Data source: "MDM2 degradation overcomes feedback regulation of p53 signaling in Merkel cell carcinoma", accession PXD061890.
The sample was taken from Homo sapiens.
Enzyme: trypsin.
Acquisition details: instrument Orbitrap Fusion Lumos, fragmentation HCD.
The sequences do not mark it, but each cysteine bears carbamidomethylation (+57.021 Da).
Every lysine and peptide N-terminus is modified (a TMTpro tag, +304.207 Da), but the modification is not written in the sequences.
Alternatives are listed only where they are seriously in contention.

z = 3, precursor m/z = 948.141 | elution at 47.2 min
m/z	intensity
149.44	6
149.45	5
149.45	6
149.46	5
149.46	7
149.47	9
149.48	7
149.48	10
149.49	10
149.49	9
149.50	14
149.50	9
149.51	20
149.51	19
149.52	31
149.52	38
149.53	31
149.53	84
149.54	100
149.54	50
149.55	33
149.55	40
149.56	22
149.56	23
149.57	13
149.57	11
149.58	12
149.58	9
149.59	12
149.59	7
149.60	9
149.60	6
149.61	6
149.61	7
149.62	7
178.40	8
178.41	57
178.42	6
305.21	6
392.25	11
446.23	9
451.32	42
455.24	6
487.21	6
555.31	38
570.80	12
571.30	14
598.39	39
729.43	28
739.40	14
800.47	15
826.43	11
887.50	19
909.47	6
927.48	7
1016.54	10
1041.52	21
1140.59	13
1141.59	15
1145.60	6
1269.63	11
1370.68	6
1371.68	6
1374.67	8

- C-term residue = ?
  Lysine (K)

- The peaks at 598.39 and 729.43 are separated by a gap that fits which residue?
  Here the gap is 131.04, a match for methionine (M) with its residue mass of 131.04.

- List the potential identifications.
  * SYPSSTNVETVNDGAESAMFK (0.99)

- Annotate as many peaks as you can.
  451.32 y1, 598.39 y2, 729.43 y3, 800.47 y4, 887.50 y5, 1016.54 y6, 392.25 b1, 555.31 b2, 739.40 b4, 826.43 b5, 927.48 b6, 1041.52 b7, 1140.59 b8, 1269.63 b9, 1370.68 b10, 909.47 b6-H2O, 487.21 internal-PSSTN, 305.21 intact tag, 1141.59 b8+i, 1371.68 b10+i

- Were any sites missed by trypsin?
  None present.

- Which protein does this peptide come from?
  Advillin (AVIL, O75366), residues 320 to 340.

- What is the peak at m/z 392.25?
  m/z 392.25 corresponds to b1, i.e. the first residue (S), charge 1+.